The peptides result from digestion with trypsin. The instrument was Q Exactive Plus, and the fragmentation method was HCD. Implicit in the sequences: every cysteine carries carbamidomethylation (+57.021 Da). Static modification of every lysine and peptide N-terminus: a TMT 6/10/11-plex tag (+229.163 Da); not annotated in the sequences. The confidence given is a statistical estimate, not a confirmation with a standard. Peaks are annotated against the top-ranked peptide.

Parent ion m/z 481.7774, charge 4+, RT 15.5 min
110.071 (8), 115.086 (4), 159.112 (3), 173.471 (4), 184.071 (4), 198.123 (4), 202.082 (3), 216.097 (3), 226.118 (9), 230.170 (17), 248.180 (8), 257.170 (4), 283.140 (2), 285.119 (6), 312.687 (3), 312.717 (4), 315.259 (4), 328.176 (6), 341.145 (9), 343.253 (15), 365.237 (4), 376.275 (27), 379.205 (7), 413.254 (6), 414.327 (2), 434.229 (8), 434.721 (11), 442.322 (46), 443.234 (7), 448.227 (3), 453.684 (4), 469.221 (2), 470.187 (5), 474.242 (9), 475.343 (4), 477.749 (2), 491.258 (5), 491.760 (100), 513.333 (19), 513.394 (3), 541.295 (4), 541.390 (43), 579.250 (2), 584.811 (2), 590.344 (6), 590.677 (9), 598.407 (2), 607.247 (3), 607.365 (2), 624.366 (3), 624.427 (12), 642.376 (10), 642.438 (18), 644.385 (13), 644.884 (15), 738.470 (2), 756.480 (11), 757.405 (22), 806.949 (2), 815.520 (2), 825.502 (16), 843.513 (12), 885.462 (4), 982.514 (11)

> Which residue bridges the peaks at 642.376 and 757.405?
Observed difference: 115.029. Matching residue: aspartate (D). Residue mass: 115.027.

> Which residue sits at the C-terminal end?
K = lysine.

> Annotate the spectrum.
y1 (376.275), y2 (513.333), y2 2+ (257.170), y3 (642.376), y4 (757.405), y4 2+ (379.205), y5 (885.462), y5 2+ (443.234), y6 (982.514), y6 2+ (491.760), y6 3+ (328.176), y7 2+ (541.295), y8 2+ (584.811), b1 (343.253), b2 (442.322), b3 (541.390), b4 (642.438), b5 (756.480), b6 (843.513), y3-H2O (624.366), y3-H2O 2+ (312.687), y5-H2O 2+ (434.229), y5-NH3 2+ (434.721), b4-H2O (624.427), b5-H2O (738.470), b6-H2O (825.502), a1 (315.259), a2 (414.327), a3 (513.394), a6 (815.520), NS-H2O internal (184.071), PQ-CO internal (198.123), NS internal (202.082), TN internal (216.097), PQ internal (226.118), PQD internal (341.145), PQDE internal (470.187), PQDEH internal (607.247), imm. H (110.071), intact tag (230.170)

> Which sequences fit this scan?
IVVTNSVPQDEHK
Assignment confidence: 99%